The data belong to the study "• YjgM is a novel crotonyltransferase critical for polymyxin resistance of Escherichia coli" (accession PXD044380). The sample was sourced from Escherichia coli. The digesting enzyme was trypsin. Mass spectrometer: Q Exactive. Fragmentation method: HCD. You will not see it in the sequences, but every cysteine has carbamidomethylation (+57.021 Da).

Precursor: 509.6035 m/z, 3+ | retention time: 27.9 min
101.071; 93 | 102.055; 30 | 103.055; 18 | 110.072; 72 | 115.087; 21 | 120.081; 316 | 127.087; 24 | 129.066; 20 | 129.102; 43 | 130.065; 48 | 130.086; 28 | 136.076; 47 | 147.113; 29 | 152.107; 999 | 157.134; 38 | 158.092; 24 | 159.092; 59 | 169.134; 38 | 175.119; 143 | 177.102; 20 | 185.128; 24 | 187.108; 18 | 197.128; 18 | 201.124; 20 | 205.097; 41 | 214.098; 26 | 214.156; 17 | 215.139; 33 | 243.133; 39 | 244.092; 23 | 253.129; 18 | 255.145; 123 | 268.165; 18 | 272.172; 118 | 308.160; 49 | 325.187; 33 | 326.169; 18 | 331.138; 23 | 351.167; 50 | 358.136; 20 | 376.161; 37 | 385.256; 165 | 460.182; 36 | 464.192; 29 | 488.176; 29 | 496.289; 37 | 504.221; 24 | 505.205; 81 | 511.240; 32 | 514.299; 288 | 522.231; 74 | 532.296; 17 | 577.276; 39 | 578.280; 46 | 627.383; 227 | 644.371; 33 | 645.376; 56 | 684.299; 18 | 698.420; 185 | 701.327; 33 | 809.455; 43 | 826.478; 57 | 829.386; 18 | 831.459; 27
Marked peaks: y1 +R 175.119, y2 +P 272.172, y3 +L 385.256, y4 +E 514.299, y5 +L 627.383, y6 +A 698.420, y7 +Q 826.478, b2 +FG 205.097, b4 +GN 376.161, b5 +E 505.205, b6 +K[Crotonyl] 701.327, b6++ 351.167, b7 +Q 829.386, y1-NH3 158.092, y2-NH3 255.145, y4-H2O 496.289, y7-NH3 809.455, b5-NH3 488.176, b6-NH3 684.299, a2 177.102, int. AL-CO 157.134, int. AL 185.128, int. LE-CO 215.139, int. LE 243.133, int. NE 244.092, int. EK[Crotonyl]-H2O 308.160, int. K[Crotonyl]Q 325.187, int. EK[Crotonyl] 326.169, int. GGNE 358.136, imm(Q) 101.071, imm(E) 102.055, imm(F) 120.081
Peptide matches:
1) FGGNEK[Crotonyl]QALELPR: confident, 99%
Modifications: crotonylation on K6 | Calculated monoisotopic mass: 1525.7889 Da | Precursor error: -0.1 ppm | Intensity explained: 55% | Bonds covered: 10 of 12 | Protein: Trigger factor (tig, P0A851) | Taxon: Escherichia coli | Residues whose order the peaks leave open: F1-G2, G3-N4